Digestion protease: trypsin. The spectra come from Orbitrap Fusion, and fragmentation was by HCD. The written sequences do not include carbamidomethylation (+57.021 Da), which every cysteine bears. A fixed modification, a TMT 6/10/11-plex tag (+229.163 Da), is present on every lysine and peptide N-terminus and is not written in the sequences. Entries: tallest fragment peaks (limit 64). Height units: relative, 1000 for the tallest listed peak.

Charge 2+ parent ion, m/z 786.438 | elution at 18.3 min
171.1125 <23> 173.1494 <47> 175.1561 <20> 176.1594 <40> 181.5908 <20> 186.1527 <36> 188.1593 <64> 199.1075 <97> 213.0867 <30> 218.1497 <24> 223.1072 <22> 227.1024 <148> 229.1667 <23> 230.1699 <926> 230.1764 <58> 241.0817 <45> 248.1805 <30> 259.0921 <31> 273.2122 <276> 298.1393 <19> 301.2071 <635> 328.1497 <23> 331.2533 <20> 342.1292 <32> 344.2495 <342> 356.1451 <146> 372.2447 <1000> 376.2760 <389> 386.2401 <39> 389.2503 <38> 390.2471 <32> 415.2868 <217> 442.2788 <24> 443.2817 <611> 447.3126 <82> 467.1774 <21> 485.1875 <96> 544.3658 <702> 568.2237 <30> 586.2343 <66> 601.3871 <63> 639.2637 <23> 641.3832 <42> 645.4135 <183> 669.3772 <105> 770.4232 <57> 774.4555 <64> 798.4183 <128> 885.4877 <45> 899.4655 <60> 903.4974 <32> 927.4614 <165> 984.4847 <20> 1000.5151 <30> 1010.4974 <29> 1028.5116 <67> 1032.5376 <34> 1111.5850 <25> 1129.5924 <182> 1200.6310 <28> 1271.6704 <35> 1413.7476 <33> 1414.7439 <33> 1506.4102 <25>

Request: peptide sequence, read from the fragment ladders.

Precursor m/z = 786.438, charge = 2+, neutral mass = 1570.861 Da.

We read the y series from the C-terminus, starting from water plus a proton (19.018):
y1 376.2760: +357.2582 = K(+229.16)
y2 447.3126: +71.0366 = A
y3 544.3658: +97.0532 = P
y4 645.4135: +101.0477 = T
y5 774.4555: +129.0420 = E
y6 903.4974: +129.0419 = E
y7 1032.5376: +129.0402 = E
y8 1129.5924: +97.0548 = P
y9 1200.6310: +71.0386 = A
y10 1271.6704: +71.0394 = A
Subtract the last y ion from the whole peptide (MH+): 300.20 = A with the terminal +229.16

b series from the N-terminal end, starting value H+ (1.007):
b1 301.2071: +300.1998 = A with the terminal +229.16
b2 372.2447: +71.0376 = A
b3 443.2817: +71.0370 = A
b5 669.3772: +226.0955 = possibly E + P
b6 798.4183: +129.0411 = E
b7 927.4614: +129.0431 = E
b8 1028.5116: +101.0502 = T
Last b -> MH+ - H2O (whole peptide): 525.35 = an unresolved gap

The spectrum is assigned to AAAPEEETPAK, calculated mass 1570.861 Da.

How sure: 0.99
Annotated peaks: 376.2760 y1 | 447.3126 y2 | 544.3658 y3 | 645.4135 y4 | 774.4555 y5 | 903.4974 y6 | 1032.5376 y7 | 1129.5924 y8 | 1200.6310 y9 | 1271.6704 y10 | 301.2071 b1 | 372.2447 b2 | 443.2817 b3 | 669.3772 b5 | 798.4183 b6 | 927.4614 b7 | 1028.5116 b8 | 885.4877 y6-H2O | 1111.5850 y8-H2O | 1010.4974 b8-H2O | 273.2122 a1 | 344.2495 a2 | 415.2868 a3 | 641.3832 a5 | 770.4232 a6 | 899.4655 a7 | 1000.5151 a8 | 171.1125 int. TP-CO | 199.1075 int. TP | 227.1024 int. PE | 241.0817 int. EE-H2O | 259.0921 int. EE | 298.1393 int. APE | 328.1497 int. ETP | 356.1451 int. PEE | 485.1875 int. PEEE | 586.2343 int. PEEET | 230.1699 tag ion